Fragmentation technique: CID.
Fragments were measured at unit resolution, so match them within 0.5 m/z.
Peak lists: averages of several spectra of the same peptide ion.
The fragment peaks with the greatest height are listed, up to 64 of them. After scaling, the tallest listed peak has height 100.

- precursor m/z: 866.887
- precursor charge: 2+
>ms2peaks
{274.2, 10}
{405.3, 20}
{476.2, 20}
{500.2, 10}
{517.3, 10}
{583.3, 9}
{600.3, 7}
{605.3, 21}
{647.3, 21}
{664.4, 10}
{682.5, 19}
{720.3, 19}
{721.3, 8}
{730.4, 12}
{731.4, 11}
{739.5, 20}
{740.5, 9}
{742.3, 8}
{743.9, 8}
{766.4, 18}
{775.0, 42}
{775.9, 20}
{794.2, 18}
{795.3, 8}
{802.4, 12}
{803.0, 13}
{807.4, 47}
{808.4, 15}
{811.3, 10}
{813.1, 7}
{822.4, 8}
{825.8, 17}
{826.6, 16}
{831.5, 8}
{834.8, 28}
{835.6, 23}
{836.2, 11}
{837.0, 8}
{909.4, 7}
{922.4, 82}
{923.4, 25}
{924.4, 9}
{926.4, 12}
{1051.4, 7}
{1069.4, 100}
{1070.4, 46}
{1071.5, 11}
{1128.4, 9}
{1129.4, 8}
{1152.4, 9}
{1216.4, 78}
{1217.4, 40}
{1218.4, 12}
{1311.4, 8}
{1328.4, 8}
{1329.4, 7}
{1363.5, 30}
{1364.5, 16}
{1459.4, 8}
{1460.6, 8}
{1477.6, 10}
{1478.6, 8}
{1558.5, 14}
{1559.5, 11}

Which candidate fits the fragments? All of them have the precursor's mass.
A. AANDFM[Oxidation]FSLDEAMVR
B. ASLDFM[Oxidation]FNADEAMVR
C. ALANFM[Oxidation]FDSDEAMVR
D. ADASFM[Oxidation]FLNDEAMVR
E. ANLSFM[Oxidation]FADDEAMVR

Answer: C
In terms of matched b and y ions, the counts are 11 for A, 12 for B, 23 for C, 11 for D and 12 for E.

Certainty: secure, 99%
Assignments:
274.2,y2 +VR
405.3,y3 +M
476.2,y4 +A
605.3,y5 +E
720.3,y6 +D
807.4,y7 +S
922.4,y8 +D
1069.4,y9 +F
1216.4,y10 +M[Oxidation]
1363.5,y11 +F
682.5,y11(2+)
1477.6,y12 +N
739.5,y12(2+)
775.0,y13(2+) +A
831.5,y14(2+) +L
517.3,b5
664.4,b6 +M[Oxidation]
811.3,b7 +F
926.4,b8 +D
1128.4,b10 +SD
1328.4,b12 +EA
1558.5,b14 +MV
1051.4,y9-H2O
1460.6,y12-NH3
500.2,b5-NH3
647.3,b6-NH3
909.4,b8-NH3
1311.4,b12-NH3
721.3,y6 isotope
808.4,y7 isotope
923.4,y8 isotope
1070.4,y9 isotope
1129.4,b10 isotope
1217.4,y10 isotope
1329.4,b12 isotope
1364.5,y11 isotope
1478.6,y12 isotope
1559.5,b14 isotope